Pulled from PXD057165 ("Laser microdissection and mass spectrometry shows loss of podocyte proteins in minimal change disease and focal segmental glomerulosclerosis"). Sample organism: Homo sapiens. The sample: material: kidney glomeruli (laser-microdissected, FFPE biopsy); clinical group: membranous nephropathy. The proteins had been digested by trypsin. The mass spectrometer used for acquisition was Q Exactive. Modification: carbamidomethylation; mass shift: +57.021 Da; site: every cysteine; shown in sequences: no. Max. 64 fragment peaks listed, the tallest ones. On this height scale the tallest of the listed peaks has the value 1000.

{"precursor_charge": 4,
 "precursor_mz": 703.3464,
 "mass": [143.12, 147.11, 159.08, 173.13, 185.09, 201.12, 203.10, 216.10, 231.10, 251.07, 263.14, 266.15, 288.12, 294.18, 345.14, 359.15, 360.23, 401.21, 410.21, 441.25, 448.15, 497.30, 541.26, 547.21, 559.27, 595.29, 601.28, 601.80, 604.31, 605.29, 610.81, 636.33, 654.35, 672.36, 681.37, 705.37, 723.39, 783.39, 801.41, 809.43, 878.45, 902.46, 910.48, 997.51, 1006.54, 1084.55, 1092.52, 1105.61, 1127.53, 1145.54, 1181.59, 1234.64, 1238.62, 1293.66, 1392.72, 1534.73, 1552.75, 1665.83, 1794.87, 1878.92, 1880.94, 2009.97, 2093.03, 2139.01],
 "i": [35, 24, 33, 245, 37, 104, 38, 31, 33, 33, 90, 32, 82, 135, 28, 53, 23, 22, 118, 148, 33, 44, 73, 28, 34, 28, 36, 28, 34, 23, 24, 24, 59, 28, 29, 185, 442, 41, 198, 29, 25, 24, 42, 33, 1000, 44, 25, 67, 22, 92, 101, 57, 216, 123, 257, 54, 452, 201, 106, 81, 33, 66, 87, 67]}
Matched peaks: 147.11 -> y(1) +K | 360.23 -> y(3) +GR | 497.30 -> y(4) +H | 723.39 -> y(6) +PE | 1006.54 -> y(9) +PSV | 1105.61 -> y(10) +V | 1392.72 -> y(13) +GTE | 1552.75 -> y(14) +C | 1665.83 -> y(15) +L | 1794.87 -> y(16) +E | 2009.97 -> y(18) +SQ | 2139.01 -> y(19) +E | 201.12 -> b(2) +TV | 559.27 -> b(6) | 672.36 -> b(7) +L | 1534.73 -> y(14)-H2O | 541.26 -> b(6)-H2O | 654.35 -> b(7)-H2O | 783.39 -> b(8)-H2O | 1127.53 -> b(11)-H2O | 173.13 -> a(2) | 159.08 -> internal SA | 185.09 -> internal PS | 203.10 -> internal TE-CO | 216.10 -> internal SQ | 231.10 -> internal TE | 288.12 -> internal SAE | 345.14 -> internal ESQ | 359.15 -> internal SAEA | 448.15 -> internal CGTE
Proposed peptide: TVSAEALESQELCGTEVPSVPEHGRK (99%)
Mods: only the fixed ones
Chemical formula: C117H192N34O44S
Mass error: +0.4 ppm
Backbone bonds with an ion: 14 of 25
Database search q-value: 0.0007
Precursor neutral mass: 2809.356 Da